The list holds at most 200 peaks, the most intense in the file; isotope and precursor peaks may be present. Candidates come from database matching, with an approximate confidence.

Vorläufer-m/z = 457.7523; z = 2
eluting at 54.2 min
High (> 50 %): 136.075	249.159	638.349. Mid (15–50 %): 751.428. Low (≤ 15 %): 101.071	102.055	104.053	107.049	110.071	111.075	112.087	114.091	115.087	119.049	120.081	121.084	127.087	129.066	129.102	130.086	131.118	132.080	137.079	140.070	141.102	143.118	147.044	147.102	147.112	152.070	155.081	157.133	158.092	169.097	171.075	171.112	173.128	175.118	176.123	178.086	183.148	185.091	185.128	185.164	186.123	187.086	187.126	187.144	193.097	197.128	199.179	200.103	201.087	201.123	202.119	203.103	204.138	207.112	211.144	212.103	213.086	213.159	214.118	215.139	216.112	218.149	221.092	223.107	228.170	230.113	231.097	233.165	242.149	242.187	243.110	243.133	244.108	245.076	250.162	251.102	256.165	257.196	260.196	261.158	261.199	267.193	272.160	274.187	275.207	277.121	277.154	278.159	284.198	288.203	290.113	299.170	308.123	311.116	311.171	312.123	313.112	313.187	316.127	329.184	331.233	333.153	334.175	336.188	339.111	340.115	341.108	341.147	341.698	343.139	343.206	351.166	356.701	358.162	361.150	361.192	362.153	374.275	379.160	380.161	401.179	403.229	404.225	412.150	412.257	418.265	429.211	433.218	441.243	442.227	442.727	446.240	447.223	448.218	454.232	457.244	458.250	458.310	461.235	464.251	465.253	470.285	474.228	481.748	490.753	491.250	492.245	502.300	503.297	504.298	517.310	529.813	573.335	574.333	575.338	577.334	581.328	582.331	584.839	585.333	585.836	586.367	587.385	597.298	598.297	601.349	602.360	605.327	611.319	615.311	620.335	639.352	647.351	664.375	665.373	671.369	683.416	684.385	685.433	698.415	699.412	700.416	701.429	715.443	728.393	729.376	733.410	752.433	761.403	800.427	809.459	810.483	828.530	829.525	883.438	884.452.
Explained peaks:
147.112 → y1
260.196 → y2
331.233 → y3
418.265 → y4
581.328 → y5
638.349 → y6
751.428 → y7
277.154 → b2
334.175 → b3
129.102 → y1-H2O
130.086 → y1-NH3
242.187 → y2-H2O
201.123 → y4-NH3^2
620.335 → y6-H2O
249.159 → a2
143.118 → internal LG-CO
157.133 → internal AL-CO
171.112 → internal LG
185.128 → internal AL
193.097 → internal GY-CO
221.092 → internal GY
223.107 → internal YS-CO
251.102 → internal YS
272.160 → internal SAL
290.113 → internal GYS-H2O
308.123 → internal GYS
379.160 → internal GYSA
136.075 → immonium Y
137.079 → immonium Y+i
250.162 → a2+i
261.199 → y2+i
278.159 → b2+i
380.161 → internal GYSA+i
582.331 → y5+i
639.352 → y6+i
752.433 → y7+i
Proposed peptide: YLGYSALK (high, 99%)
Elemental formula: C44H67N9O12
Monoisotopic mass: 913.4909 Da
Matched intensity: 58%
Bonds covered: 7 of 7
Order not shown by the fragments: none

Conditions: Sample from Marchantia polymorpha. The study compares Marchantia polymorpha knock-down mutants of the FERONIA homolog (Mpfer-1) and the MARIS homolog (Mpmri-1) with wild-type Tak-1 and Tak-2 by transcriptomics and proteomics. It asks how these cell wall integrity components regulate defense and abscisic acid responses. Sample conditions: run type: fraction series; material: thallus with rhizoids; pooled conditions: Tak-1, Tak-2, Mpfer-1, Mpmri-1; extract: strong cation exchange fractionation; fraction: SCX fraction 8. Proteolysis: trypsin. Peptides were fragmented with HCD and the spectra were recorded on Q Exactive Plus.